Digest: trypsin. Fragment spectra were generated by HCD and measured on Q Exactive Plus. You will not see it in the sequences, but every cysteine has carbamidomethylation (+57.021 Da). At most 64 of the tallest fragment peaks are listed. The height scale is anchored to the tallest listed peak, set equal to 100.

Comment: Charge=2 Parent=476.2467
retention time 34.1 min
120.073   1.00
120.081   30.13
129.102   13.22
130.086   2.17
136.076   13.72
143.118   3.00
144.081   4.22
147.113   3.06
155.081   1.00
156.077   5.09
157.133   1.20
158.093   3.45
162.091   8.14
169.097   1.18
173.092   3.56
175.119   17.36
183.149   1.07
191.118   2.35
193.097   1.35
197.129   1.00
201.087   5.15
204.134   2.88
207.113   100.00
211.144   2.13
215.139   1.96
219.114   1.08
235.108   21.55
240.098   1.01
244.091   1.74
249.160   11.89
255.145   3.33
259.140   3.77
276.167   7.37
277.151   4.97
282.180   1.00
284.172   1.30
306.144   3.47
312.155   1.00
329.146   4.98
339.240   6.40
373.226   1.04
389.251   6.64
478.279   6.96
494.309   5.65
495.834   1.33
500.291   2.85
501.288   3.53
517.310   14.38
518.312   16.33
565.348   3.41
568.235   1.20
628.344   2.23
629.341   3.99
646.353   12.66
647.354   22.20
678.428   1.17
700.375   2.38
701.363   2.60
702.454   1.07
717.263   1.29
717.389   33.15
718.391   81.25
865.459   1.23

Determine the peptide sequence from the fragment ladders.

In neutral form, the 2+ precursor at m/z 476.2467 has a mass of 950.479 Da.

For the y series, read from the C-terminus and start from water plus a proton (19.018):
y1 175.119: +156.101 = R
y2 276.167: +101.048 = T
y3 389.251: +113.084 = L/I
y4 517.310: +128.059 = Q
y5 646.353: +129.043 = E
y6 717.389: +71.036 = A
How far from the last y ion to MH+? 234.10 = a mass that would fit A + Y, or F + S, or H + P

Series: b; read from: N-terminus; start: a proton (1.007):
b2 235.108: +234.101 = a mass that would fit A + Y, or F + S, or H + P
b3 306.144: +71.036 = A

So far the sequence reads <234.101>AEQLTR, with masses in place of the unread parts. Leu and Ile weigh the same, so both are written L.

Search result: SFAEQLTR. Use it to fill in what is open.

234.101: SF, 234.100 by calculation
Calculated mass 950.482 Da; observed 950.479 Da.

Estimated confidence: 99%
Marked peaks: 120.081 (imm. F); 158.093 (y1-NH3); 173.092 (internal AE-CO); 175.119 (y1); 191.118 (internal FA-CO); 197.129 (internal LT-H2O); 201.087 (internal AE); 207.113 (a2); 215.139 (internal LT); 219.114 (internal FA); 235.108 (b2); 259.140 (y2-NH3); 276.167 (y2); 306.144 (b3); 329.146 (internal AEQ); 389.251 (y3); 517.310 (y4); 628.344 (y5-H2O); 646.353 (y5); 717.389 (y6)